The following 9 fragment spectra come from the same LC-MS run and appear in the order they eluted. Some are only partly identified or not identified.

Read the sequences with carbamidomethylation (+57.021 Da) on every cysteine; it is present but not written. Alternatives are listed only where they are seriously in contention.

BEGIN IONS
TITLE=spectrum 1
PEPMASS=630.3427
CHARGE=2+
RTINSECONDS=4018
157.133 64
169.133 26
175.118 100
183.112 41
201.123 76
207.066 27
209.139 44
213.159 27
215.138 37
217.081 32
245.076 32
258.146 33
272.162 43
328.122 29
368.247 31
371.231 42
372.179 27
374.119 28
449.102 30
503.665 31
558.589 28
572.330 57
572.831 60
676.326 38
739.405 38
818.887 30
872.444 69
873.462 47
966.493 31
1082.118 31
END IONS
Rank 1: no peptide assigned

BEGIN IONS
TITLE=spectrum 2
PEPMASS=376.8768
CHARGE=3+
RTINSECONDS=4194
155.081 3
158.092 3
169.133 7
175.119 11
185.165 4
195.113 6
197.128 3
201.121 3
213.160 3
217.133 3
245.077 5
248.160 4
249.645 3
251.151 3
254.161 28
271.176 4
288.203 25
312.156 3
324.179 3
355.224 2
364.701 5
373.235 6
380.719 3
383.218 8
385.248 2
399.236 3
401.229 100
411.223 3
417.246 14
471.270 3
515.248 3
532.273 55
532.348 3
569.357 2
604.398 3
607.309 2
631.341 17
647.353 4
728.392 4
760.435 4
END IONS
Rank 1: none found

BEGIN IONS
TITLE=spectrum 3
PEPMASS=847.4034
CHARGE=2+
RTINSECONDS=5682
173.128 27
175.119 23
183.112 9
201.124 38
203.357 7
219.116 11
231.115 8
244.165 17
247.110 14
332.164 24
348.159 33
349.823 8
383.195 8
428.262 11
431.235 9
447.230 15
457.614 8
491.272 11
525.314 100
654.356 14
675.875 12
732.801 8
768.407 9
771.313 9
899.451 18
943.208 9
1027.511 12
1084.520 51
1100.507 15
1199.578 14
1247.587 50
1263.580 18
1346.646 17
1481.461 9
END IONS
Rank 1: no confident match

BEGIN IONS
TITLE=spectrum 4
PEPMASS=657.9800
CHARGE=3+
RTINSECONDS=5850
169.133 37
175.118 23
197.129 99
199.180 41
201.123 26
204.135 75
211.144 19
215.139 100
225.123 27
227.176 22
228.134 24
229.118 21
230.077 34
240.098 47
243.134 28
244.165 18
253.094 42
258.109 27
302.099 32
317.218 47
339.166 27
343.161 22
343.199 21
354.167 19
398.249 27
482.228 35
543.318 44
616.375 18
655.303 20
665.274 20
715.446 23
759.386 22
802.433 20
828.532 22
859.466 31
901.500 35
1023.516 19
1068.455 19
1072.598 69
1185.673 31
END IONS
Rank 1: unknown

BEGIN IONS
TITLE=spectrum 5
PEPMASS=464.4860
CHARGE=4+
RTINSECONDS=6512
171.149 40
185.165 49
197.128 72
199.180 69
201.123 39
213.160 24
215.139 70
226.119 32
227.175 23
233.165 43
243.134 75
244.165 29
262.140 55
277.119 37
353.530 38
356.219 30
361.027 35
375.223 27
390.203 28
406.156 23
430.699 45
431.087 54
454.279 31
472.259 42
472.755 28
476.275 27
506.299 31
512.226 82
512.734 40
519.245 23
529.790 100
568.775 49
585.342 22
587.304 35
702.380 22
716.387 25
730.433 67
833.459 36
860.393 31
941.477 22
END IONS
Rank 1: no reliable match

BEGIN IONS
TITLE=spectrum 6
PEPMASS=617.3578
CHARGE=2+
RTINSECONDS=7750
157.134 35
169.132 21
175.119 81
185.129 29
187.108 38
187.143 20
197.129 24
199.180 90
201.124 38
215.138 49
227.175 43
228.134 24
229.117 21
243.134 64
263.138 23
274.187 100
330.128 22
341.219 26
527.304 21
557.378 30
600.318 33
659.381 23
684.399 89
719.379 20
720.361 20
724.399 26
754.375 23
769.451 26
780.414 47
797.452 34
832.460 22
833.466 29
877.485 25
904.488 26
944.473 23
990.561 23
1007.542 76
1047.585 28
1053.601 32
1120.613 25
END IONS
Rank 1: ILNLYEEVLK - 65% or anything else - 35%
Explained peaks: 199.18: a2+, 227.18: b2+, 341.22: b3+, 600.32: y5-NH3+, 780.41: y6+, 1007.54: y8+, 1120.61: y9+

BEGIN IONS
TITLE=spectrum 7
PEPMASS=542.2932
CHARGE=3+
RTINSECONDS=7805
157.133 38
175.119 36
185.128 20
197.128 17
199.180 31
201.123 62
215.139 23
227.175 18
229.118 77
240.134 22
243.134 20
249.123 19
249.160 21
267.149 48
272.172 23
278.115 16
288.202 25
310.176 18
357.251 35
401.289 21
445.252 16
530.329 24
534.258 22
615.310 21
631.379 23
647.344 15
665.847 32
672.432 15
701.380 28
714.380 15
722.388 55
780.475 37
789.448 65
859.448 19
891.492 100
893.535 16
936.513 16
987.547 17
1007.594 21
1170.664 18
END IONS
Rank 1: unassigned

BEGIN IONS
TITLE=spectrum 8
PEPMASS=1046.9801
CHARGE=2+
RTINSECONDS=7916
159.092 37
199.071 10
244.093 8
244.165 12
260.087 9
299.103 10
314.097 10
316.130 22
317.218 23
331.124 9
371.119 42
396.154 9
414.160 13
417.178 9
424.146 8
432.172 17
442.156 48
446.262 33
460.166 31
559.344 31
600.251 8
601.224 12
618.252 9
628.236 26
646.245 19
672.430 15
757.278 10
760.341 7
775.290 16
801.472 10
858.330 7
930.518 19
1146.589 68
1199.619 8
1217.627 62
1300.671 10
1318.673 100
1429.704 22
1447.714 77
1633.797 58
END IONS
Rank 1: unidentified

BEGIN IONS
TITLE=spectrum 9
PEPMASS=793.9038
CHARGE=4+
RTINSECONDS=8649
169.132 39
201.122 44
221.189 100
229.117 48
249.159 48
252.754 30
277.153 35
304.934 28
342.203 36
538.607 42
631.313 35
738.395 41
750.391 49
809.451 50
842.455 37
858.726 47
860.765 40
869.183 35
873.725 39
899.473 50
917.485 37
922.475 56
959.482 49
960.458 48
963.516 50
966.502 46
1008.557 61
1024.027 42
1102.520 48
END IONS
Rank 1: none found

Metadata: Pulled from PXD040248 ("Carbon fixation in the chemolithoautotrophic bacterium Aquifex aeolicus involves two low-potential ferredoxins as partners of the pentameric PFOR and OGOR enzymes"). Source organism: Aquifex aeolicus. Sample conditions: strain: VF5; material: cells; medium: SME mineral medium with thiosulfate under H2/CO2; time: late exponential phase; extract: total protein extract (5% SDS), S-Trap digestion. Peptides were generated by digestion with trypsin. Instrument: Q Exactive, HCD.